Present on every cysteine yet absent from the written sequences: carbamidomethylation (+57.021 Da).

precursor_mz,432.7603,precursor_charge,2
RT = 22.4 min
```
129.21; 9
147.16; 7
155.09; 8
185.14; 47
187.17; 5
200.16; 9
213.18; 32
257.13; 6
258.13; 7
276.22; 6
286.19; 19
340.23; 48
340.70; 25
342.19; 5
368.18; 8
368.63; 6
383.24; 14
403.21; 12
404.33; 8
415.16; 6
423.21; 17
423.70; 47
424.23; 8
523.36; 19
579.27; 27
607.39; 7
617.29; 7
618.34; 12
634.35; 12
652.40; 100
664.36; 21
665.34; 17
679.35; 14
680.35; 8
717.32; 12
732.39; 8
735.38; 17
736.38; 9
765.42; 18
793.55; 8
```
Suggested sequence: VLETFKK, 98%
Molecular formula: C41H69N9O11 | Theoretical neutral mass: 863.5117 Da | Mass error: -6.5 ppm | Intensity explained: 48% | Bonds covered: 4 of 6 | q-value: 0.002 | From protein: 2-dehydro-3-deoxy-phosphogluconate aldolase (AB1Y20_006715, A0AB34IZ31) | Measured neutral mass: 863.506 Da
Peak annotations:
* 129.21 = y1-H2O
* 147.16 = y1
* 185.14 = a2
* 213.18 = b2
* 257.13 = y2-H2O
* 258.13 = y2-NH3
* 342.19 = b3
* 383.24 = y6++
* 423.70 = prec-H2O++
* 523.36 = y4
* 634.35 = y5-H2O
* 652.40 = y5
* 765.42 = y6

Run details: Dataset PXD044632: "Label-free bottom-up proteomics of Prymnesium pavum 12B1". Species sampled: Prymnesium parvum. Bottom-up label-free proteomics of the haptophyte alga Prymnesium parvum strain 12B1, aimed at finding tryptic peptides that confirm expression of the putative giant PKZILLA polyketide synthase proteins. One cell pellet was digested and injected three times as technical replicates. The proteins underwent trypsin digestion. The fragmentation method was CID, and the measurements were made on Orbitrap Fusion. Fragment tolerance: 0.5 m/z.